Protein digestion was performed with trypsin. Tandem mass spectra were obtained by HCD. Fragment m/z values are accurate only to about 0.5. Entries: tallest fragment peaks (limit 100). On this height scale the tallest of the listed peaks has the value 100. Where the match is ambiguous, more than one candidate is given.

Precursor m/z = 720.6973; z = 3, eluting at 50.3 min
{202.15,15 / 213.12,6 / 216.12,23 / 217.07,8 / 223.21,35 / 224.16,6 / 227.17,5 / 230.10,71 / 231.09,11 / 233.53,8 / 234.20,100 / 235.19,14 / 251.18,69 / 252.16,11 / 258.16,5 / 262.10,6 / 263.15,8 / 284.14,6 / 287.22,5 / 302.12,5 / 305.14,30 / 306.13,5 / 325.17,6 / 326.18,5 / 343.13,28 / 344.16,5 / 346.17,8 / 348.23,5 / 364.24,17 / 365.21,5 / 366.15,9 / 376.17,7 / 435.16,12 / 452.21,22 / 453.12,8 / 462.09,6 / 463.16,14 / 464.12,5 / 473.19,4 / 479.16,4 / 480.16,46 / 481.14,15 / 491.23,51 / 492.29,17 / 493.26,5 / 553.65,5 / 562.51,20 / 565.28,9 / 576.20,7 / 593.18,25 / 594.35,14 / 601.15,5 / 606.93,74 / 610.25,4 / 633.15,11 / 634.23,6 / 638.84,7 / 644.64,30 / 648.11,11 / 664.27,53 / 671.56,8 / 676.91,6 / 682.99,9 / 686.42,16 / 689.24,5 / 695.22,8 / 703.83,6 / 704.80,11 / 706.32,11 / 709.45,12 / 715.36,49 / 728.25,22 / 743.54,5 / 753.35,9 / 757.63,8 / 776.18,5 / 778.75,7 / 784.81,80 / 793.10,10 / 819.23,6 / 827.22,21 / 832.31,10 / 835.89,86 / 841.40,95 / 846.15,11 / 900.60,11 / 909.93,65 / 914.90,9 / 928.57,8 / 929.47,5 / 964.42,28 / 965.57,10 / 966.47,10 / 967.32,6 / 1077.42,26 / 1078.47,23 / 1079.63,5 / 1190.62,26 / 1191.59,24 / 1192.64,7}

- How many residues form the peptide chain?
  The peptide has 18 residues.

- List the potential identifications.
  NDLHLLESDRTLFDWASK 0.99

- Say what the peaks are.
  216.12: y2-H2O, 230.10: b2, 234.20: y2, 287.22: y3-H2O, 305.14: y3, 325.17: b3-H2O, 343.13: b3, 452.21: a4, 463.16: b4-NH3, 464.12: b4-NH3 isotope, 473.19: y4-H2O, 480.16: b4, 481.14: b4 isotope, 491.23: y4, 492.29: y4 isotope, 562.51: y9^2, 565.28: a5, 576.20: b5-NH3, 593.18: b5, 606.93: y15^3, 644.64: y16^3, 648.11: b11^2, 682.99: y17^3, 704.80: b12^2, 706.32: b6, 753.35: y6, 784.81: y13^2, 835.89: b14^2, 841.40: y14^2, 900.60: y15-H2O^2, 909.93: y15^2, 928.57: b15^2, 964.42: b16^2, 966.47: y16^2